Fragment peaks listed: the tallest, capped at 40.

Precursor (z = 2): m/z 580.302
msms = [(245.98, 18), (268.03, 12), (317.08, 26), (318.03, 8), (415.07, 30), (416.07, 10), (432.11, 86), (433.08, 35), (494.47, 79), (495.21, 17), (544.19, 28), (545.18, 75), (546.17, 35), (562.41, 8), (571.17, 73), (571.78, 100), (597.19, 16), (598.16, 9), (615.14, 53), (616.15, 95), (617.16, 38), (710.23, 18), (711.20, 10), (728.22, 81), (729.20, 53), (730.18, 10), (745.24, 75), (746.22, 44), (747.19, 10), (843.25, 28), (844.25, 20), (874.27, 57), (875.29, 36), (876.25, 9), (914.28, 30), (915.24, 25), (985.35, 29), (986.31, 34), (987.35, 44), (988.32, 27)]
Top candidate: QDTKAADIAAR
Match confidence: 0.80
Explained peaks:
m/z 245.98: y2
m/z 317.08: y3
m/z 544.19: b5
m/z 545.18: y5
m/z 546.17: y5 isotope
m/z 571.17: parent-H2O^2
m/z 597.19: b6-H2O
m/z 615.14: b6
m/z 616.15: y6
m/z 617.16: y6 isotope
m/z 843.25: b8
m/z 914.28: b9
m/z 985.35: b10

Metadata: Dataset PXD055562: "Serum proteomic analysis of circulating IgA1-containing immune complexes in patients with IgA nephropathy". Origin (species): Homo sapiens. The study asks which serum proteins travel with IgA1 in circulating immune complexes in IgA nephropathy. Serum IgA1 from patients and healthy controls was purified and separated by size exclusion chromatography into three molecular forms: immune complexes, polymeric IgA1 and monomeric IgA1. Each form was proteolytically digested and its proteome profiled by LC-MS. Conditions of this sample: material: blood serum; extract: monomeric IgA1 fraction. Cleaved with trypsin. What were the spectra measured on? LTQ Orbitrap Velos. Expect fragment mass errors of up to 0.5 m/z.